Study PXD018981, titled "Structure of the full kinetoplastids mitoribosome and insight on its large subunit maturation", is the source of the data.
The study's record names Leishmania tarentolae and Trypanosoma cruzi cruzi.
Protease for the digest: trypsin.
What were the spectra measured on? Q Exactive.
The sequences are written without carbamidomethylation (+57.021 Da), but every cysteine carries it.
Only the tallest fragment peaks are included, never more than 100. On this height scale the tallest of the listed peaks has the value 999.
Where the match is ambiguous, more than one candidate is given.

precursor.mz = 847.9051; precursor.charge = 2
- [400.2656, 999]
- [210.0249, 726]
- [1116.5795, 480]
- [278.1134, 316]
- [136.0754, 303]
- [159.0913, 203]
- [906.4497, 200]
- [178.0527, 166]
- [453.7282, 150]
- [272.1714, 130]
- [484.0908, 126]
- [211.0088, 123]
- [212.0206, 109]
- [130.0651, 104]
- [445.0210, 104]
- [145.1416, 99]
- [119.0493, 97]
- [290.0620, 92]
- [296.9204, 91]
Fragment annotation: 136.08 imm Y; 159.09 imm W; 278.11 b2; 400.27 y3; 453.73 y7^2; 906.45 y7; 1116.58 y9
Putative peptide: YNWDPLPMYDPRK 90%
Mods: none | Chemical formula: C79H111N19O21S | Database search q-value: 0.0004 | Precursor neutral mass: 1693.796 Da | Residues whose order the peaks leave open: Y1-N2, W3-D4, P5-L6, P7-D10, P11-K13